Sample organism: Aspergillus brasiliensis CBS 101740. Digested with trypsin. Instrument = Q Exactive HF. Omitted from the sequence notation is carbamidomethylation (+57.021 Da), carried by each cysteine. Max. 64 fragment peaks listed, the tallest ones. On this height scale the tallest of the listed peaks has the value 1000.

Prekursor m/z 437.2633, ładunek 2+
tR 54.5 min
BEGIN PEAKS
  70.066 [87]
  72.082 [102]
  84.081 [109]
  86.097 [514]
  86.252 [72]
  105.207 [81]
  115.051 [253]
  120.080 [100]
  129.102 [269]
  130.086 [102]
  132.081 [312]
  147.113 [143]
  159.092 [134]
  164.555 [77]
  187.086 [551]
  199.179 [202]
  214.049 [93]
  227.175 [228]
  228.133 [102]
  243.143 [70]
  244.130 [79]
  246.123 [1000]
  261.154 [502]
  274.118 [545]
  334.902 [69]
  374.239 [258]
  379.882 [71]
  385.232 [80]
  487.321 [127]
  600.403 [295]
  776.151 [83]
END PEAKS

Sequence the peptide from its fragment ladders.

From precursor m/z 437.2633 and charge 2+, the neutral mass comes to 872.512 Da.

y ions: C-terminus first, starting mass water plus a proton (19.018):
y1 147.113: +128.095 = K
y2 261.154: +114.041 = N
y3 374.239: +113.085 = L/I
y4 487.321: +113.082 = L/I
y5 600.403: +113.082 = L/I
Remaining mass between the last y ion and MH+: 273.12 = a gap that fits C(+57.02) + L/I, or S + W (order open)

What the steps support is [273.12]LLLNK; they leave the rest open. I and L are not distinguished.

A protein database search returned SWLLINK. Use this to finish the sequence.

- SW: calculated 273.111, observed 273.12
Total: 872.512 Da calculated, 872.512 Da from the precursor.

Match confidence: confident, 99%
Fragment matches: 246.123 [a(2)], 274.118 [b(2)], 86.097 [Imm-L/I], 261.154 [y(2)], 600.403 [y(5)], 129.102 [y(1)-H2O], 374.239 [y(3)], 227.175 [int LL], 199.179 [int LL-CO], 147.113 [y(1)], 159.092 [Imm-W], 487.321 [y(4)], 84.081 [Imm-K-NH3], 130.086 [y(1)-NH3], 228.133 [int IN], 385.232 [y(6)-NH3^2], 244.130 [y(2)-NH3], 243.143 [y(2)-H2O]